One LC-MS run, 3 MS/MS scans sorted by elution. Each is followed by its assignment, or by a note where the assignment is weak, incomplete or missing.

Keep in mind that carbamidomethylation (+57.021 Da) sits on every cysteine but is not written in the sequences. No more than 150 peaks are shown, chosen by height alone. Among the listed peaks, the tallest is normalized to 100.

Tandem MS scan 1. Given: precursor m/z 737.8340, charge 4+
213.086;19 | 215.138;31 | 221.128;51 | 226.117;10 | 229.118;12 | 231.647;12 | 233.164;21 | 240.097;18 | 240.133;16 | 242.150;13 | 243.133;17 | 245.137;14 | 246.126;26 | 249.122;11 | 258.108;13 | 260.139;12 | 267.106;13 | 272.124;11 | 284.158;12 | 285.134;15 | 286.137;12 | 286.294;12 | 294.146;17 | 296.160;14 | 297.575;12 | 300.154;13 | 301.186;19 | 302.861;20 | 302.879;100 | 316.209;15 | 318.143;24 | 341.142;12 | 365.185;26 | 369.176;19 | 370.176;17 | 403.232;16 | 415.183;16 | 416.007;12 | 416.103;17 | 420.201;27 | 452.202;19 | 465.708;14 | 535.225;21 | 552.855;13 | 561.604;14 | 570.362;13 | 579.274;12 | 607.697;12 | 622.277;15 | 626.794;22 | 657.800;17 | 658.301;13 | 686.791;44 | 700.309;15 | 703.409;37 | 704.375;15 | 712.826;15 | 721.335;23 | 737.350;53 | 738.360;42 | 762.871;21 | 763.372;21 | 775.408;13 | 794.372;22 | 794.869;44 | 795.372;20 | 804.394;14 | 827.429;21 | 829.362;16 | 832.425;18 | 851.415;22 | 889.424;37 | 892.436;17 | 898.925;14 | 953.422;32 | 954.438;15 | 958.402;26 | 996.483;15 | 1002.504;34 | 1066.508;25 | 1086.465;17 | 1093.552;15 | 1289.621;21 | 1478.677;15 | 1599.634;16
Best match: WQHFTEEQCLFSTWLSEKEDAM[Oxidation]K as its M+2 isotope, confident
Formula: C131H188N32O42S2; Intensity explained: 27%; Protein: Dystrophin (Dmd, P11531); Protein's organism: Mus musculus
Marked peaks: 294.146 -> y2+; 301.186 -> y3-CH4SO+; 365.185 -> y3+; 369.176 -> y6++; 415.183 -> b6++; 452.202 -> b3+; 535.225 -> b8-NH3++; 626.794 -> y10++; 700.309 -> b5+; 721.335 -> parent-CH4SO++++; 794.372 -> y13++; 794.869 -> y13++ isotope; 795.372 -> y13++ 2nd isotope; 829.362 -> b6+; 889.424 -> y8-CH4SO+; 953.422 -> y8+; 958.402 -> b7+; 1002.504 -> y9-CH4SO+; 1066.508 -> y9+; 1086.465 -> b8+

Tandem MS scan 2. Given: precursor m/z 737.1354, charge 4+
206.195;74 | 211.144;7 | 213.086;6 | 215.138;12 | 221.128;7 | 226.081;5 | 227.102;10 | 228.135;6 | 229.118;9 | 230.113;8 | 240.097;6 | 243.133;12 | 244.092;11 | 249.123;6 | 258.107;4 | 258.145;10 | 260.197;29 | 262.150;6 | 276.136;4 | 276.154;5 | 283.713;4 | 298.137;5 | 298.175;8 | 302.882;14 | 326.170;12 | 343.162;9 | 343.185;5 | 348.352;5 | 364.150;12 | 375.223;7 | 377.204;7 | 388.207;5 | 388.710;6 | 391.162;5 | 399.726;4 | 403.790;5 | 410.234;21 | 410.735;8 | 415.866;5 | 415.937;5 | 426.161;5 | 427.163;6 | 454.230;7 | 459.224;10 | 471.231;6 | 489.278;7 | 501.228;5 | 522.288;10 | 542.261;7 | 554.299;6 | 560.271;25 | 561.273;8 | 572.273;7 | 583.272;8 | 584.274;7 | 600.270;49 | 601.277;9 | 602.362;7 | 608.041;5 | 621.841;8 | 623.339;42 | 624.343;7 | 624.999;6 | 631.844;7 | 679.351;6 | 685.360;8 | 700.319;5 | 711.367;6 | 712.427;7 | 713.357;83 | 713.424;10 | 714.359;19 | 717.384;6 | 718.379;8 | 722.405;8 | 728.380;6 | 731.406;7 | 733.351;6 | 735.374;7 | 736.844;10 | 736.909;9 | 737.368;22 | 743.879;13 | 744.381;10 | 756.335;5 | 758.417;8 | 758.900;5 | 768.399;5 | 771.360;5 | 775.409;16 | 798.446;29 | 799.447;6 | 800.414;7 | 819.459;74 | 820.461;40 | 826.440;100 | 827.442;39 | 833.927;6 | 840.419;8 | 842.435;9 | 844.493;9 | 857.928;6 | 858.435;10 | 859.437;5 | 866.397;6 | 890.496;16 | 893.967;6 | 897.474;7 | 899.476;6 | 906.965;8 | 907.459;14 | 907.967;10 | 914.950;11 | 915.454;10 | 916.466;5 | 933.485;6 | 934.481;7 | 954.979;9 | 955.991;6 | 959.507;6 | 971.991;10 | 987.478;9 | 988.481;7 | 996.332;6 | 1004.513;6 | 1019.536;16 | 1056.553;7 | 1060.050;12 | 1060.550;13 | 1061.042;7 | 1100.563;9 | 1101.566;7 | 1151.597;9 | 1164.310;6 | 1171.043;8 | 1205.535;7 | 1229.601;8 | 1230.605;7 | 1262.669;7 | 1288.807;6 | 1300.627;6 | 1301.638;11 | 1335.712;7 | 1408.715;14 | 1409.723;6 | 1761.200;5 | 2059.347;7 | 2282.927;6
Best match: GRQEEILPLDQEKFELEAPVTFDLK as its M+1 isotope, confident
Formula: C133H210N32O43; Intensity explained: 57%; Protein: Isoform 3 of Titin (Ttn, A2ASS6-3); Protein's organism: Mus musculus
Marked peaks: 211.144 -> LP internal; 215.138 -> EI-CO internal; 221.128 -> TF-CO internal; 229.118 -> LD internal; 230.113 -> QE-CO internal; 240.097 -> QE-H2O internal; 243.133 -> EI internal; 244.092 -> DQ internal; 249.123 -> TF internal; 258.107 -> QE internal; 258.145 -> EK internal; 260.197 -> y2+; 298.137 -> EAP internal; 298.175 -> PVT internal; 326.170 -> PLD internal; 364.150 -> TFD internal; 375.223 -> y3+; 410.234 -> y7++; 410.735 -> y7++ isotope; 454.230 -> PLDQ internal; 471.231 -> b4+; 501.228 -> DQEK internal; 522.288 -> y4+; 560.271 -> PVTFD internal; 561.273 -> PVTFD internal isotope; 583.272 -> PLDQE internal; 584.274 -> PLDQE internal isotope; 600.270 -> b5+; 601.277 -> b5+ isotope; 623.339 -> y5+; 624.343 -> y5+ isotope; 685.360 -> a6+; 711.367 -> PLDQEK internal; 713.357 -> b6+; 714.359 -> b6+ isotope; 722.405 -> y6+; 798.446 -> a7+; 799.447 -> a7+ isotope; 819.459 -> y7+; 820.461 -> y7+ isotope; 826.440 -> b7+; 827.442 -> b7+ isotope; 833.927 -> b14-NH3++; 842.435 -> b14++; 890.496 -> y8+; 897.474 -> y15++; 906.965 -> b15++; 907.459 -> b15++ isotope; 907.967 -> b15++ 2nd isotope; 933.485 -> b24+++; 954.979 -> y16++; 1019.536 -> y9+; 1060.050 -> y18++; 1060.550 -> y18++ isotope; 1151.597 -> b10+; 1408.715 -> b12+; 1409.723 -> b12+ isotope

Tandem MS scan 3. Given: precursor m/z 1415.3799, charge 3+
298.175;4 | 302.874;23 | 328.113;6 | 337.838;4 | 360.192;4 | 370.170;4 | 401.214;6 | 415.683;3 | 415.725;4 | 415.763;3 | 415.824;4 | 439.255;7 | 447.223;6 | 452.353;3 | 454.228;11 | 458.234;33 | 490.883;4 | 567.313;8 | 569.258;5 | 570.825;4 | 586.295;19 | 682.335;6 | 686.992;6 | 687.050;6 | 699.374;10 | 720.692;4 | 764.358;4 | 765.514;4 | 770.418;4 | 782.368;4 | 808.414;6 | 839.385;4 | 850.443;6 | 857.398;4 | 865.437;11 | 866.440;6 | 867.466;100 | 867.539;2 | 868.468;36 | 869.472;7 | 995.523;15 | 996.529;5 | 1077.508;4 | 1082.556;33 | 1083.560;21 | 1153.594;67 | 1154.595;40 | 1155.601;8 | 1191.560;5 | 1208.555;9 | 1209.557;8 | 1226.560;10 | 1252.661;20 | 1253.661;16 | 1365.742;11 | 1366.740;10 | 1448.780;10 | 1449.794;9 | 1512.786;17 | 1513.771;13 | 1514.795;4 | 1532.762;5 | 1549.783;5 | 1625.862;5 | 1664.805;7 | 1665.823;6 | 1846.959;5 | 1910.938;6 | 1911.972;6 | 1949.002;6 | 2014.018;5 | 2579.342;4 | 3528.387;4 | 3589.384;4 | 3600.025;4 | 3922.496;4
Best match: YTLSYTAGPQGSPLLDPDIQITGN[Deamidated]NIM[Oxidation]LVASQPALQGPER as its M+1 isotope, doubtful or YTLSYTAGPQGSPLLDPDIQITGNN[Deamidated]IM[Oxidation]LVASQPALQGPER as its M+1 isotope, doubtful or YTLSYTAGPQGSPLLDPDIQITGNNIM[Oxidation]LVASQPALQGPER as its M+2 isotope, doubtful or YTLSYTAGPQGSPLLDPDIQ[Deamidated]ITGNNIM[Oxidation]LVASQPALQGPER as its M+1 isotope, doubtful
Protein: Basement membrane-specific heparan sulfate proteoglycan core protein (Hspg2, Q05793); Protein's organism: Mus musculus
Marked peaks, taking the likeliest candidate: 298.175 -> SPL internal; 328.113 -> DPD internal; 360.192 -> b3-H2O+; 370.170 -> PQGS internal; 401.214 -> y3+; 439.255 -> PLLD internal; 447.223 -> b4-H2O+; 454.228 -> PDIQ internal; 458.234 -> y4+; 567.313 -> PDIQI internal; 569.258 -> y5-NH3+; 586.295 -> y5+; 699.374 -> y6+; 770.418 -> y7+; 782.368 -> b7-H2O+; 839.385 -> b8-H2O+; 850.443 -> y8-NH3+; 857.398 -> b8+; 867.466 -> y8+; 868.468 -> y8+ isotope; 869.472 -> y8+ 2nd isotope; 995.523 -> y9+; 996.529 -> y9+ isotope; 1082.556 -> y10+; 1083.560 -> y10+ isotope; 1153.594 -> y11+; 1154.595 -> y11+ isotope; 1155.601 -> y11+ 2nd isotope; 1208.555 -> b12-H2O+; 1209.557 -> b12-H2O+ isotope; 1226.560 -> b12+; 1252.661 -> y12+; 1253.661 -> y12+ isotope; 1365.742 -> y13+; 1366.740 -> y13+ isotope; 1448.780 -> y14-CH4SO+; 1449.794 -> y14-CH4SO+ isotope; 1512.786 -> y14+; 1532.762 -> b15-NH3+; 1549.783 -> b15+; 1625.862 -> y15+; 1664.805 -> b16+; 1911.972 -> y18+; 1949.002 -> y19-CH4SO+

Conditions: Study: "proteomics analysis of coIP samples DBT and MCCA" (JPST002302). The sample was prepared from Mus musculus. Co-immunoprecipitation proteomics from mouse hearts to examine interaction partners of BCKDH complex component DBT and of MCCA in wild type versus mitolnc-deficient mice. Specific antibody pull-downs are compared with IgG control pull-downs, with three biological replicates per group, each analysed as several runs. Recorded for this sample: genotype: wild type; treatment: anti-MCCA antibody pull-down. The digestion used trypsin. Peptides were fragmented with HCD and the spectra were recorded on Q Exactive.